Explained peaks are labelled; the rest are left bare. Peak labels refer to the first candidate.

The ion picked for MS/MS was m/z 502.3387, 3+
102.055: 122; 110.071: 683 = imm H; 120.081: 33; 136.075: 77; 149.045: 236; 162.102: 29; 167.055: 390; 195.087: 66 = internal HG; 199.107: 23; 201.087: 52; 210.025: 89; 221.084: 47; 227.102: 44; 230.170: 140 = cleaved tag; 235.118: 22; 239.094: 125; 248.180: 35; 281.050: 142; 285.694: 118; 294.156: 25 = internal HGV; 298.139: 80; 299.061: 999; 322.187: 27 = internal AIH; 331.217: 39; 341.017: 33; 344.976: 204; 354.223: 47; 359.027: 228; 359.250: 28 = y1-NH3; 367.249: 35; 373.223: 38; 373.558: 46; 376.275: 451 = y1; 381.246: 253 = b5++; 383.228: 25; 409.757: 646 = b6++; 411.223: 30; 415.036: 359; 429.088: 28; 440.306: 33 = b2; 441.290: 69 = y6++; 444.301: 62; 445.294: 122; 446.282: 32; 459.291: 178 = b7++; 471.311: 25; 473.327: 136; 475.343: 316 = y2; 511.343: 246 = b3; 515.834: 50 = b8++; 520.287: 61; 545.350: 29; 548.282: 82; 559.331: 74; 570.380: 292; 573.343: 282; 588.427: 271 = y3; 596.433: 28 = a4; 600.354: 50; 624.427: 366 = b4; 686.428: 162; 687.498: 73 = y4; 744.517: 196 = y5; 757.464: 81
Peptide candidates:
1. (tmt)-PLAIHGVIVK(tmt) (prob. 99%)
Formula: C66[13C]8H127N15[15N]2O15 | Calculated monoisotopic mass: 1503.9907 Da | Error: +2.4 ppm | Share of listed intensity explained: 44% | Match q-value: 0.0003 | Order not shown by the fragments: P1-L2

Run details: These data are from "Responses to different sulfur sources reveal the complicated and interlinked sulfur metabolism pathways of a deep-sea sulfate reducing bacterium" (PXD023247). The origin of the sample is Oceanidesulfovibrio marinus. Experimental condition: run type: fraction series; strain: CS1; material: cells. The proteins had been digested by trypsin. Fragmentation was carried out by HCD, with Q Exactive Plus as the instrument.